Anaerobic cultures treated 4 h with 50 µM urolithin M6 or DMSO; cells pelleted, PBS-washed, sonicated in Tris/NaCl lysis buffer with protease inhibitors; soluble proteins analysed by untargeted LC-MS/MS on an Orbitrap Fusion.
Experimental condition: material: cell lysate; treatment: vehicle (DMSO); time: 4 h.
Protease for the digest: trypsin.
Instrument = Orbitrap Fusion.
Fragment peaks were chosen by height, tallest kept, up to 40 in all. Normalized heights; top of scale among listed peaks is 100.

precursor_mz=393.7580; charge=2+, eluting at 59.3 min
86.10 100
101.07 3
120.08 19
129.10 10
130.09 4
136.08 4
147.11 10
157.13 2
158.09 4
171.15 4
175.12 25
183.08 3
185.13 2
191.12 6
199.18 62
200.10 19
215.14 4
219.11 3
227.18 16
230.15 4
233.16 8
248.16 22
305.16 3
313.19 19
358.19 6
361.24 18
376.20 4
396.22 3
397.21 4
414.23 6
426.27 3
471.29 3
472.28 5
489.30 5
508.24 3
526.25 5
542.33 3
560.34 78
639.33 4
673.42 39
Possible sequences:
- ILAQLTK - high
Chemical formula: C36H67N9O10; Matched intensity: 80%; Bond coverage: 6 of 6; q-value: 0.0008; From protein: SH3 domain protein (CLOSTASPAR_06661, C0DBK6); Neutral mass: 785.501 Da; Order not shown by the fragments: none
What each peak is: imm(L/I) = 86.10, imm(Q) = 101.07, y1-H2O = 129.10, y1-NH3 = 130.09, y1 = 147.11, int LA-CO = 157.13, int LA = 185.13, a2 = 199.18, int AQ = 200.10, int LT = 215.14, b2 = 227.18, y2-H2O = 230.15, y2 = 248.16, int LAQ = 313.19, y3 = 361.24, int AQLT = 414.23, b4 = 426.27, y4-H2O = 471.29, y4-NH3 = 472.28, y4 = 489.30, y5-H2O = 542.33, y5 = 560.34, y6 = 673.42